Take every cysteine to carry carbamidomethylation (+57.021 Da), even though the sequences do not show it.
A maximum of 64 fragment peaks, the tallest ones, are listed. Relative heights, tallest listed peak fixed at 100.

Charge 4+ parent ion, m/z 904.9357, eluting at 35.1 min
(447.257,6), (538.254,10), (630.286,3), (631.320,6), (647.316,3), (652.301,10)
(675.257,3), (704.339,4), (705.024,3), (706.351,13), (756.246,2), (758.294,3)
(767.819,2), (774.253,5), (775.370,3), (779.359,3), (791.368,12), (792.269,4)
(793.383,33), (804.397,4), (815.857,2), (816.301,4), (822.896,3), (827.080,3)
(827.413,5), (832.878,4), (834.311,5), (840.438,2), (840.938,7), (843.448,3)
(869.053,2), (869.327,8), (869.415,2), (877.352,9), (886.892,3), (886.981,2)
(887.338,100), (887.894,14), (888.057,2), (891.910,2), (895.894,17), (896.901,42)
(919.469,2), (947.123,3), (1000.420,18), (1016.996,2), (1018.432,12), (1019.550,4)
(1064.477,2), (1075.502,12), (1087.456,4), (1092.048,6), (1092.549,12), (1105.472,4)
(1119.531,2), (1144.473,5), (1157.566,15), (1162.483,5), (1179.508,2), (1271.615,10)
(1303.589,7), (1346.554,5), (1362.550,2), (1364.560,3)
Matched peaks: 779.359 [y7]; 1075.502 [y10]; 538.254 [y10^2]; 1303.589 [y12]; 652.301 [y12^2]; 843.448 [b7]; 1092.048 [b20^2]; 1157.566 [b21^2]; 1271.615 [b23^2]; 815.857 [y16-17^2]; 1092.549 [b20^2+i]
Top hit: EKETEIITPQISQM[Oxidation]PVEAAAMPMPQAQSTDSNK
Match probability: 50%
Lower-ranked matches: EKETEIITPQISQMPVEAAAM[Oxidation]PMPQAQSTDSNK (10%)
Precursor neutral mass: 3615.714 Da

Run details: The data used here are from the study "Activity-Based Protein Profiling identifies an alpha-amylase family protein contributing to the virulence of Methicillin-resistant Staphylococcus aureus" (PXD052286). This one is from Staphylococcus aureus. Sample details: strain: USA300 JE2; material: cells; medium: tryptic soy agar with 100 mM MgCl2; time: 24 h growth; extract: streptavidin enrichment of probe-labelled proteins. Cleavage enzyme: trypsin. Fragment spectra were generated by CID and measured on LTQ Orbitrap.